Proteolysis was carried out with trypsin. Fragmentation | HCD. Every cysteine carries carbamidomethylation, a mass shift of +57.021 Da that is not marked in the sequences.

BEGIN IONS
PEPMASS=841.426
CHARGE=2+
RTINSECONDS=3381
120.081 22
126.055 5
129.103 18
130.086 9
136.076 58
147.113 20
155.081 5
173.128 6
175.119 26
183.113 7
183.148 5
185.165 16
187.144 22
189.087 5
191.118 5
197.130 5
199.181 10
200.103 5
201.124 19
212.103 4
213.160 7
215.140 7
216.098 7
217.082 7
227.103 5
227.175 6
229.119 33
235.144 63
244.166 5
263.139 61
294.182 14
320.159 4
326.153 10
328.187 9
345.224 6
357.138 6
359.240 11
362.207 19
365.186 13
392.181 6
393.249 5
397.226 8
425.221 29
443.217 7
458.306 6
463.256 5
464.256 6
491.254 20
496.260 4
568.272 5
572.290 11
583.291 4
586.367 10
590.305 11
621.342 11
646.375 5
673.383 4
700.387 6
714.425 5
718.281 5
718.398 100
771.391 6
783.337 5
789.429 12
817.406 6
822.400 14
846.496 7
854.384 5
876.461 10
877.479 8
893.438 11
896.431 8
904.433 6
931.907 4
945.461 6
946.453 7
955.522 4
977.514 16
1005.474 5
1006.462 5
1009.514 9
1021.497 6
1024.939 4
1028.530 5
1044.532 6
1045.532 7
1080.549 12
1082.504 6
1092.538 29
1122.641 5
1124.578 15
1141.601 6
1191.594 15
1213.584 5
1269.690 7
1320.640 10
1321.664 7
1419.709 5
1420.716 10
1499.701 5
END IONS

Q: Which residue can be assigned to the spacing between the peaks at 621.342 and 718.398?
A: The spacing of 97.056 matches proline (P), whose residue mass is 97.053.

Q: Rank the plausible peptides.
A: YVVEVDTSAPPMVFK - good

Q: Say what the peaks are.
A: 147.113 = y1, 294.182 = y2, 393.249 = y3, 621.342 = y5, 718.398 = y6, 789.429 = y7, 876.461 = y8, 977.514 = y9, 1092.538 = y10, 1191.594 = y11, 1320.640 = y12, 1419.709 = y13, 263.139 = b2, 362.207 = b3, 491.254 = b4, 893.438 = b8, 129.103 = y1-H2O, 130.086 = y1-NH3, 946.453 = b9-H2O, 235.144 = a2, 463.256 = a4, 189.087 = internal TS, 201.124 = internal VE-CO, 217.082 = internal DT, 229.119 = internal VE, 326.153 = internal PPM, 328.187 = internal VVE, 425.221 = internal PPMV, 572.290 = internal PPMVF, 120.081 = imm. F, 136.076 = imm. Y
Looks chimeric with: LISGEHMGALAMSEAQAGSDVVSMK, 3+, precursor 840.41. Ions: 227.175 = b2, 365.186 = y3, 464.256 = y4, 822.400 = y8, 896.431 = b9, 1009.514 = b10, 1021.497 = y10, 1080.549 = b11